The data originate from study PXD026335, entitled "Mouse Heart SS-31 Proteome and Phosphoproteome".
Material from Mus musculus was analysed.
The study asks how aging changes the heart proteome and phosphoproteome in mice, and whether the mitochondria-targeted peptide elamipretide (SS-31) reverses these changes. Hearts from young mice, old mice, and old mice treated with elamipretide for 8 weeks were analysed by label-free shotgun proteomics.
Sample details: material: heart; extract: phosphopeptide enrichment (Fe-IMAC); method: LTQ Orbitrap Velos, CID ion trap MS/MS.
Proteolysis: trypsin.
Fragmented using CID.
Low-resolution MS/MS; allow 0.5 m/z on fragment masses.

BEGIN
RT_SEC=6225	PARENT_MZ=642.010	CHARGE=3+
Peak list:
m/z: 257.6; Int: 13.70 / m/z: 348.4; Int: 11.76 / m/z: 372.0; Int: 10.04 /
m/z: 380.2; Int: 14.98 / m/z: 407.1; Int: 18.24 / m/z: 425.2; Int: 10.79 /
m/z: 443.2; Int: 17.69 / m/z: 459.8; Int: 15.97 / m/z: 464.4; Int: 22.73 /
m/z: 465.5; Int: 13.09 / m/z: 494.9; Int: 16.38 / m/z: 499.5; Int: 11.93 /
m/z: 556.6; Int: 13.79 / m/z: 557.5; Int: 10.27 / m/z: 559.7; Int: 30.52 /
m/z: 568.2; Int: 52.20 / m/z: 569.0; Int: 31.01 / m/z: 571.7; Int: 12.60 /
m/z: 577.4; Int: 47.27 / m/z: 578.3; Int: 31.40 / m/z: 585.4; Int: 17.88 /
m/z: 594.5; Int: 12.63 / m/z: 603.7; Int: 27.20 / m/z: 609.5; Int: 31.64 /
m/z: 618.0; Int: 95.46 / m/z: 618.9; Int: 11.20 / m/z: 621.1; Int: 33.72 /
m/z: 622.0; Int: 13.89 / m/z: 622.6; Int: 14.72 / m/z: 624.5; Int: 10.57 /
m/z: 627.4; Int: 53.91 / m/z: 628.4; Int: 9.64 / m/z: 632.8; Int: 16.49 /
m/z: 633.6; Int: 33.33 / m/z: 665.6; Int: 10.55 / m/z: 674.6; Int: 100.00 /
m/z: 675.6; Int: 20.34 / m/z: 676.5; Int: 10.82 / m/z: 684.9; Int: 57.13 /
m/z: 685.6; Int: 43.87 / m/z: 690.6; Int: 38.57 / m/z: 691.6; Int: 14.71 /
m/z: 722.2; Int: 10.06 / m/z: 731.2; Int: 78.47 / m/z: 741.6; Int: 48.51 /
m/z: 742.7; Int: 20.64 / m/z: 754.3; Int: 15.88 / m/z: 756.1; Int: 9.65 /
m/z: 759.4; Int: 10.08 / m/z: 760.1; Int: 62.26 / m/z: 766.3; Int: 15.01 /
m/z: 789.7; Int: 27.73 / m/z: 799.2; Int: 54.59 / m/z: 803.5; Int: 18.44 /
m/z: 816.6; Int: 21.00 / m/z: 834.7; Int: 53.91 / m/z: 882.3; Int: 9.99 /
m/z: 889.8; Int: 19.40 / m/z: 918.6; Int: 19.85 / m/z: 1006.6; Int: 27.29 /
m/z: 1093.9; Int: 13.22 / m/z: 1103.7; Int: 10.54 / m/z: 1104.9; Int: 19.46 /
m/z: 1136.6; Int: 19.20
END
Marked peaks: 464.4: y4; 577.4: y5; 690.6: y6; 789.7: y7; 918.6: y8; 1103.7: y10; 621.1: y11^2; 684.9: y13^2; 741.6: y14^2; 799.2: y15^2; 834.7: y16^2; 443.2: b4; 627.4: b6; 1006.6: b10; 568.2: b11^2; 618.0: b12^2; 674.6: b13^2; 731.2: b14^2; 759.4: b15^2; 889.8: b17^2; 803.5: b8-H2O; 665.6: b13-H2O^2; 494.9: b10-H2O^2 or y14^3; 628.4: b6 isotope; 691.6: y6 isotope
Hits:
* [Formyl]-VEADLAGHGQEVLIGLFK: 0.80